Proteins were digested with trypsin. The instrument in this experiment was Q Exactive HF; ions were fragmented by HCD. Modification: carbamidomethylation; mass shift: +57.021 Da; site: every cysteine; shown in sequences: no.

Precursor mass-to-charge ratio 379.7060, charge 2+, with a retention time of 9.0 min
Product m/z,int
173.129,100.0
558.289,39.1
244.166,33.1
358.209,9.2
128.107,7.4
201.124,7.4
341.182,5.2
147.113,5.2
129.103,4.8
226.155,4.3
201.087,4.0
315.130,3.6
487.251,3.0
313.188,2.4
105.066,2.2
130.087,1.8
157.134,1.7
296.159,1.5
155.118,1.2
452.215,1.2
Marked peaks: 147.113 -> y1, 244.166 -> y2, 358.209 -> y3, 487.251 -> y4, 558.289 -> y5, 201.124 -> b2, 129.103 -> y1-H2O, 130.087 -> y1-NH3, 226.155 -> y2-H2O, 341.182 -> y3-NH3, 173.129 -> a2, 201.087 -> int(AE), 315.130 -> int(AEN)
Interpretation: SIAENPK
Confidence: high
Modified residues: none | Elemental formula: C32H55N9O12 | Calculated mass: 757.3970 Da | Error: +0.6 ppm | Backbone bonds with an ion: 5 of 6 | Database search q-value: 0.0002 | Neutral mass: 757.397 Da